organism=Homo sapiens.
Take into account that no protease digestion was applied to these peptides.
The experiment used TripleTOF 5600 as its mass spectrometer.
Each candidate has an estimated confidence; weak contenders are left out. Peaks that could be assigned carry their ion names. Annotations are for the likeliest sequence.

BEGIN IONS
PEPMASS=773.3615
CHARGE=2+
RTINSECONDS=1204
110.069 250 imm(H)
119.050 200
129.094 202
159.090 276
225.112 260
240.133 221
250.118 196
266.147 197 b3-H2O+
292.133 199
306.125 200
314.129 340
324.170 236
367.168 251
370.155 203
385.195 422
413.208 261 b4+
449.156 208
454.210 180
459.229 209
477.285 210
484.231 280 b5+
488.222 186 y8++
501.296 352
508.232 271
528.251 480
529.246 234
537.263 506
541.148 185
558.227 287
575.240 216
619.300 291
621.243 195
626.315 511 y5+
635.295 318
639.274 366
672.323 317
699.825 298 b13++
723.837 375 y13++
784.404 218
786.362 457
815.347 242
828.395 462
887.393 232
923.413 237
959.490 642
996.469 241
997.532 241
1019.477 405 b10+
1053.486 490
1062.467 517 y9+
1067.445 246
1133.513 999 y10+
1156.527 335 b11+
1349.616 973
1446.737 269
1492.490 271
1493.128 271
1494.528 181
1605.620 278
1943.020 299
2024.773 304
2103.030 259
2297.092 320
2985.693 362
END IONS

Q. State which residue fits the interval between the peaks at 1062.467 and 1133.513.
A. The residue mass of alanine (A) is 71.037, which matches the gap of 71.046.

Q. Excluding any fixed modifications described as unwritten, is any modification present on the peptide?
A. None.

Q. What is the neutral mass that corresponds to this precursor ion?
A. The expression (m/z − 1.00728) × 2 evaluates to 1544.708 Da.

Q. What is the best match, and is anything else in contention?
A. VPSEASFSDVHLEE (0.99)